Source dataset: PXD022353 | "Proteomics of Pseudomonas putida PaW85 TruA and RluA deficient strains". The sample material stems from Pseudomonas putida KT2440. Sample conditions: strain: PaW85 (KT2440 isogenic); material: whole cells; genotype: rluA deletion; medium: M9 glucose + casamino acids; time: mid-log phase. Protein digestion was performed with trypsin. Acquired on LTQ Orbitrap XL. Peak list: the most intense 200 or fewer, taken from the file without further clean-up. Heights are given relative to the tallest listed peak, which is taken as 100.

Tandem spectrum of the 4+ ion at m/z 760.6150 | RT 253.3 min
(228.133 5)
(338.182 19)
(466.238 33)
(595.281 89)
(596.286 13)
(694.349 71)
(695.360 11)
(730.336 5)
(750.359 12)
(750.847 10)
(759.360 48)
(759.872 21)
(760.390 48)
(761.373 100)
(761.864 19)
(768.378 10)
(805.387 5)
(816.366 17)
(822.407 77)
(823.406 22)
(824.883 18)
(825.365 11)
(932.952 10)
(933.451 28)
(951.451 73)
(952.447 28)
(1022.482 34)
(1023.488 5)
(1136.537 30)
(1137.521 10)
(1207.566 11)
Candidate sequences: {"QVTDTGAIDKMLDEMLAANAEQVEQYR": "high"}
Molecular formula: C127H207N35O47S2 | Intensity explained: 68% | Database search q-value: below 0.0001 | From protein: Aspartyl/glutamyl-tRNA(Asn/Gln) amidotransferase subunit B (gatB, Q88PC0) | Protein's organism: Pseudomonas putida
Marked peaks: {"338.182": "y2", "466.238": "y3", "595.281": "y4", "694.349": "y5", "822.407": "y6", "951.451": "y7", "1022.482": "y8", "1136.537": "y9", "1207.566": "y10", "228.133": "b2", "824.883": "b15^2", "805.387": "y6-NH3", "933.451": "y7-H2O", "768.378": "b8-H2O", "750.359": "b14-H2O^2", "750.847": "b14-NH3^2", "816.366": "b15-NH3^2", "596.286": "y4 13C", "823.406": "y6 13C", "952.447": "y7 13C", "1023.488": "y8 13C"}